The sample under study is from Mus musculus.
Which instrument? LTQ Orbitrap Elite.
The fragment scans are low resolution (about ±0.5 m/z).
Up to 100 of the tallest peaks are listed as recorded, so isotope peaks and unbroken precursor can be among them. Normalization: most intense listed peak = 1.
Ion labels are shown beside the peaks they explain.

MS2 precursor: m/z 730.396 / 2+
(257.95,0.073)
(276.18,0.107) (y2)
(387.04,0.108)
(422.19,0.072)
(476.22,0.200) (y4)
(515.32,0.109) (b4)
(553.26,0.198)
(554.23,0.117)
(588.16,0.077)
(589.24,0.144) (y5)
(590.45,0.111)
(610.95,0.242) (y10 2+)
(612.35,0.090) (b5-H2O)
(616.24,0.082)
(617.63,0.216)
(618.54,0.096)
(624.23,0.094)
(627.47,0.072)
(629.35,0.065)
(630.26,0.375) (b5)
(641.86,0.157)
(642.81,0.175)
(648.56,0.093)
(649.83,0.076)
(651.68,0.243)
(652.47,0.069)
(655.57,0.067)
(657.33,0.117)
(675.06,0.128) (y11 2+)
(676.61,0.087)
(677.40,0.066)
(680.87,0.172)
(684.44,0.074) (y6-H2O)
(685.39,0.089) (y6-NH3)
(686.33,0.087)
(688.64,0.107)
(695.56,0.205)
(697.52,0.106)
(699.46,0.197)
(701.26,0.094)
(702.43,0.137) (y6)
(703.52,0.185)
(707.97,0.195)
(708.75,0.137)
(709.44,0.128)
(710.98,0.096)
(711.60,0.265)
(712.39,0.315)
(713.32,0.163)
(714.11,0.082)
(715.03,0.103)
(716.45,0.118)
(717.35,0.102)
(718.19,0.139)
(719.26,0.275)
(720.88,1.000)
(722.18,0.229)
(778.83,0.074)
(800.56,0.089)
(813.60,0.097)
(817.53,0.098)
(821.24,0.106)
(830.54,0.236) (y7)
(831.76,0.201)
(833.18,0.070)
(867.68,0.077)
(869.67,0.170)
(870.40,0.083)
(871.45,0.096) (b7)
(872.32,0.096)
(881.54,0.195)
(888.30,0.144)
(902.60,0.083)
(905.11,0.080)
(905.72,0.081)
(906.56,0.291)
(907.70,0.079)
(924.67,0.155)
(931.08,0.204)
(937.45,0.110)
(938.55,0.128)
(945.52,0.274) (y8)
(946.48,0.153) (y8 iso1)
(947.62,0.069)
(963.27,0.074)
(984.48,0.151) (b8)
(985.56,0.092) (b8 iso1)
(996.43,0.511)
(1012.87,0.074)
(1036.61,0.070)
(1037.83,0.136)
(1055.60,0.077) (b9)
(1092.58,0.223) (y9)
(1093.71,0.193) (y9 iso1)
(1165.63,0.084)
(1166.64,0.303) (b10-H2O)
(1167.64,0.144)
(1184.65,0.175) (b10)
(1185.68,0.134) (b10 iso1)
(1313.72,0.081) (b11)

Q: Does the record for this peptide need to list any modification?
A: Yes, as follows: ammonia loss on the N-terminus.

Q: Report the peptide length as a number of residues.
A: Number of residues: 12.

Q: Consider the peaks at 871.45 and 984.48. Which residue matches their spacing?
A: For a gap of 113.03, the match is leucine or isoleucine (L/I), with residue mass 113.08.

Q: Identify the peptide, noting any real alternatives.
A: [Ammonia-loss]-QKKFDQLLAEEK
Certainty: almost certain